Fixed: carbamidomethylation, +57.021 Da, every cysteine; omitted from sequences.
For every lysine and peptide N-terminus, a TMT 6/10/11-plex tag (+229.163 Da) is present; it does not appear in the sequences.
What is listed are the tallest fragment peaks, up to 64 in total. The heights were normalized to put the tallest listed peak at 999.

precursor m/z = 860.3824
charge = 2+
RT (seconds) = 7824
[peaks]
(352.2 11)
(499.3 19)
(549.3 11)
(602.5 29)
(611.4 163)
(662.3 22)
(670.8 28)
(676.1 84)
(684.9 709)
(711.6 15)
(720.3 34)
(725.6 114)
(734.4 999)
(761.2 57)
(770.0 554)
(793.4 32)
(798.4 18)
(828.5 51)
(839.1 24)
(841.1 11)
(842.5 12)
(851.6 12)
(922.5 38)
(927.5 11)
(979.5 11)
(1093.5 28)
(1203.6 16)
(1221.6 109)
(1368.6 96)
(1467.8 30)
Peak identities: y3 at 352.2, y4 at 499.3, b3 at 549.3, b5 at 793.4, y7 at 798.4, b6 at 922.5, y8 at 927.5, b7 at 979.5, b8 at 1093.5, b9-H2O at 1203.6, b9 at 1221.6, b10 at 1368.6, b11 at 1467.8
Interpretation: GMMDEEGNQFVAY (90%)
PTMs: only the fixed ones
Formula: C71[13C]4H111N16[15N]O25S2
Calculated mass: 1718.7483 Da
Precursor error: +1.1 ppm
Intensity explained: 13%
Bond coverage: 8 of 12
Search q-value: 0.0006
Source protein: RNA polymerase II-associated factor 1 homolog (PAF1, Q8N7H5)
Protein positions: 248-260
Protein's organism: Homo sapiens
Precursor neutral mass: 1718.750 Da
Order not fixed by the main ion series: G1-M3, D4-E5, A12-Y13

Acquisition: The analysed material came from Homo sapiens. Conditions of this sample: run type: fraction series; strain: Jurkat; material: cells; health: T-cell acute lymphoblastic leukemia cell line; time: 4 hours; tmt channels: vehicle (DMSO) x3, ALV1 1 µM, ALV2 1 µM; fraction: 8. Cleavage enzyme: trypsin. For these measurements the instrument was Orbitrap Fusion Lumos and fragmentation was done by CID. Expect fragment mass errors of up to 0.5 m/z.